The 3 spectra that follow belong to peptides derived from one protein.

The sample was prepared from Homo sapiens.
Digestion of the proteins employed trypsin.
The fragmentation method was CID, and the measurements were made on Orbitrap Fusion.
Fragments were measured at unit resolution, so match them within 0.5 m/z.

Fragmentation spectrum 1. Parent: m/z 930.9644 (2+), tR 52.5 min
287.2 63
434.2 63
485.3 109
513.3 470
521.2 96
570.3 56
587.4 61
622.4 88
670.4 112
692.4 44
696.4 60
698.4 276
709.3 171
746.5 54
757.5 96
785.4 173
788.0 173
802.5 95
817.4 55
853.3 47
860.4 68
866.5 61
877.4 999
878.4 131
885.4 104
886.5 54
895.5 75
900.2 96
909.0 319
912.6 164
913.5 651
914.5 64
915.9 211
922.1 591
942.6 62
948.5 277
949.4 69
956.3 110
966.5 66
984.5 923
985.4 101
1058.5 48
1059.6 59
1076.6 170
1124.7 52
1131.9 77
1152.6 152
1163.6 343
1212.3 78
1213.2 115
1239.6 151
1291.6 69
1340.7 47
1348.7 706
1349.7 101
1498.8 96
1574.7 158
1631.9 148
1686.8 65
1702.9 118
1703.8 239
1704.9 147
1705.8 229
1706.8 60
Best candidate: (tmt)-GPEGQSQAPASTSASTR (confident)
Matched peaks:
287.2 63 b1
434.2 63 y4
485.3 109 a3
513.3 470 b3
521.2 96 y5
570.3 56 b4
587.4 61 ?
622.4 88 y6
670.4 112 a5
692.4 44 y7-NH3
696.4 60 ?
698.4 276 b5
709.3 171 y7
746.5 54 ?
757.5 96 a6
785.4 173 b6
788.0 173 y16++
802.5 95 ?
817.4 55 ?
853.3 47 ?
860.4 68 y9-NH3
866.5 61 ?
877.4 999 y9
878.4 131 y9 M+1
885.4 104 a7
886.5 54 ?
895.5 75 b7-H2O
900.2 96 ?
909.0 319 ?
912.6 164 ?
913.5 651 b7
914.5 64 b7 M+1
915.9 211 ?
922.1 591 precursor-H2O++
942.6 62 ?
948.5 277 y10
949.4 69 y10 M+1
956.3 110 ?
966.5 66 b8-H2O
984.5 923 b8
985.4 101 b8 M+1
1058.5 48 y11-H2O
1059.6 59 y11-NH3
1076.6 170 y11
1124.7 52 ?
1131.9 77 ?
1152.6 152 b10
1163.6 343 y12
1212.3 78 ?
1213.2 115 ?
1239.6 151 b11
1291.6 69 y13
1340.7 47 b12
1348.7 706 y14
1349.7 101 y14 M+1
1498.8 96 b14
1574.7 158 y16
1631.9 148 ?
1686.8 65 b16
1702.9 118 ?
1703.8 239 ?
1704.9 147 ?
1705.8 229 ?
1706.8 60 ?

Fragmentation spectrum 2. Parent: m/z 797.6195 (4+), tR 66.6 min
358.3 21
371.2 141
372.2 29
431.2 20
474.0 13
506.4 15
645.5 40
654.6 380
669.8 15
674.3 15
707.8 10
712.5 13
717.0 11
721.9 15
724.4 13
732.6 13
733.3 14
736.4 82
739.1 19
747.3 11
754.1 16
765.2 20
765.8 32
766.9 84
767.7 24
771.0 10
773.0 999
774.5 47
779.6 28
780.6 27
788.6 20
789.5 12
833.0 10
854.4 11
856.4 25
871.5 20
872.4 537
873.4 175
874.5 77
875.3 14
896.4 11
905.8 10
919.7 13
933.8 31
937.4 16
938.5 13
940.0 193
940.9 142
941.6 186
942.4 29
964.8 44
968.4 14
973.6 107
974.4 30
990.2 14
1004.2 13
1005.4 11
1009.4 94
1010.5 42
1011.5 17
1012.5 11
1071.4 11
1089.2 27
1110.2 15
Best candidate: (tmt)-QPSSQDPPDASHC(cam)EDPQAHTVTSDPVR (confident)
Matched peaks:
358.3 21 b1
371.2 141 y3
372.2 29 y3 M+1
431.2 20 ?
474.0 13 ?
506.4 15 ?
645.5 40 ?
654.6 380 y12++
669.8 15 ?
674.3 15 ?
707.8 10 ?
712.5 13 ?
717.0 11 ?
721.9 15 ?
724.4 13 ?
732.6 13 ?
733.3 14 ?
736.4 82 ?
739.1 19 ?
747.3 11 ?
754.1 16 ?
765.2 20 ?
765.8 32 ?
766.9 84 ?
767.7 24 ?
771.0 10 ?
773.0 999 y21+++
774.5 47 ?
779.6 28 ?
780.6 27 ?
788.6 20 ?
789.5 12 ?
833.0 10 ?
854.4 11 ?
856.4 25 ?
871.5 20 ?
872.4 537 b6
873.4 175 b6 M+1
874.5 77 ?
875.3 14 ?
896.4 11 ?
905.8 10 ?
919.7 13 ?
933.8 31 ?
937.4 16 ?
938.5 13 ?
940.0 193 b24+++
940.9 142 ?
941.6 186 ?
942.4 29 ?
964.8 44 ?
968.4 14 ?
973.6 107 ?
974.4 30 ?
990.2 14 ?
1004.2 13 ?
1005.4 11 ?
1009.4 94 ?
1010.5 42 ?
1011.5 17 ?
1012.5 11 ?
1071.4 11 ?
1089.2 27 b18++
1110.2 15 ?

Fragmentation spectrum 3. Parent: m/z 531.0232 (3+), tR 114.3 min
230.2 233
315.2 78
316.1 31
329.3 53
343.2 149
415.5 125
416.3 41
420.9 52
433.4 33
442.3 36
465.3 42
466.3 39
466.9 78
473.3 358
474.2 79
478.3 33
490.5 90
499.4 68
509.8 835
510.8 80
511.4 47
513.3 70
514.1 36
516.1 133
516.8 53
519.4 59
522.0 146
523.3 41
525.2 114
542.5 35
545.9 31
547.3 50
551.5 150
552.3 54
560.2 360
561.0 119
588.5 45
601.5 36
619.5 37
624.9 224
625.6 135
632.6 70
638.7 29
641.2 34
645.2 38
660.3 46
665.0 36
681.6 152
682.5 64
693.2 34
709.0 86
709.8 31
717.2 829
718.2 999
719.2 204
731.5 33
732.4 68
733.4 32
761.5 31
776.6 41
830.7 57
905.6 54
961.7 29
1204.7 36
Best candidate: (tmt)-LFGLTK(tmt)PK(tmt) (confident)
Matched peaks:
230.2 233 ?
315.2 78 a1
316.1 31 ?
329.3 53 ?
343.2 149 b1
415.5 125 ?
416.3 41 ?
420.9 52 ?
433.4 33 ?
442.3 36 ?
465.3 42 ?
466.3 39 ?
466.9 78 ?
473.3 358 y2
474.2 79 y2 M+1
478.3 33 ?
490.5 90 b2
499.4 68 ?
509.8 835 ?
510.8 80 ?
511.4 47 ?
513.3 70 ?
514.1 36 ?
516.1 133 ?
516.8 53 ?
519.4 59 a3
522.0 146 ?
523.3 41 ?
525.2 114 precursor-H2O+++
542.5 35 ?
545.9 31 ?
547.3 50 b3
551.5 150 y6++
552.3 54 ?
560.2 360 b6++
561.0 119 ?
588.5 45 ?
601.5 36 ?
619.5 37 ?
624.9 224 y7++
625.6 135 ?
632.6 70 ?
638.7 29 ?
641.2 34 ?
645.2 38 ?
660.3 46 b4
665.0 36 ?
681.6 152 ?
682.5 64 ?
693.2 34 ?
709.0 86 ?
709.8 31 ?
717.2 829 ?
718.2 999 ?
719.2 204 ?
731.5 33 ?
732.4 68 ?
733.4 32 ?
761.5 31 b5
776.6 41 ?
830.7 57 y3
905.6 54 ?
961.7 29 ?
1204.7 36 ?

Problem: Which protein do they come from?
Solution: A-kinase anchor protein 13 (AKAP13, Q12802).